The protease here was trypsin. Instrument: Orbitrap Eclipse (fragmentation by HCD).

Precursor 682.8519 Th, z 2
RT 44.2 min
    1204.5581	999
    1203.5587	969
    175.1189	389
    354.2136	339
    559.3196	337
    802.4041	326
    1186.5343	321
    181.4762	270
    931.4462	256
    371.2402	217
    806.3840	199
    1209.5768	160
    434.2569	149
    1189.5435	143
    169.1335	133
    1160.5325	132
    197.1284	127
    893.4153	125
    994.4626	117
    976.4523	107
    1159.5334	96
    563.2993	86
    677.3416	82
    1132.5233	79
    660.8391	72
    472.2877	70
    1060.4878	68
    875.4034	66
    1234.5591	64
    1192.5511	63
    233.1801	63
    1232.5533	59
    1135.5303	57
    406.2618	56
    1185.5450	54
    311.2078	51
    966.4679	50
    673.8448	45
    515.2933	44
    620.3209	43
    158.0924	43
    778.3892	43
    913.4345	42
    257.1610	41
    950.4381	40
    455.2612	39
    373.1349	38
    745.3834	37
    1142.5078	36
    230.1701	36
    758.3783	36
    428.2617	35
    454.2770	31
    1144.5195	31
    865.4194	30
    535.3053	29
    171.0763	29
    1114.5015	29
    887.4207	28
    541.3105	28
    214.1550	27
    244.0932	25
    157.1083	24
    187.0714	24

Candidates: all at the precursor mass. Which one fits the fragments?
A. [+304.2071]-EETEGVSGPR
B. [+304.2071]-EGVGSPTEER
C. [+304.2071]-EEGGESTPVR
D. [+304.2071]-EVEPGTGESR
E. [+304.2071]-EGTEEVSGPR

C

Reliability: 0.99
Assigned peaks:
m/z 175.12: y1
m/z 354.21: y3-NH3
m/z 559.32: y5
m/z 802.40: y8
m/z 931.45: y9
m/z 371.24: y3
m/z 806.38: b5
m/z 434.26: b1
m/z 169.13: internal PV-CO
m/z 197.13: internal PV
m/z 893.42: b6
m/z 994.46: b7
m/z 976.45: b7-H2O
m/z 563.30: b2
m/z 677.34: b4
m/z 472.29: y4
m/z 875.40: b6-H2O
m/z 406.26: a1
m/z 966.47: a7
m/z 673.84: precursor-H2O^2
m/z 620.32: b3
m/z 158.09: y1-NH3
m/z 778.39: a5
m/z 913.43: y9-H2O
m/z 257.16: y2-NH3
m/z 455.26: y4-NH3
m/z 373.13: internal EGGE
m/z 745.38: y7
m/z 454.28: y4-H2O
m/z 865.42: a6
m/z 535.31: a2
m/z 541.31: y5-H2O
m/z 244.09: internal EGG
m/z 157.11: y1-H2O
m/z 187.07: internal EG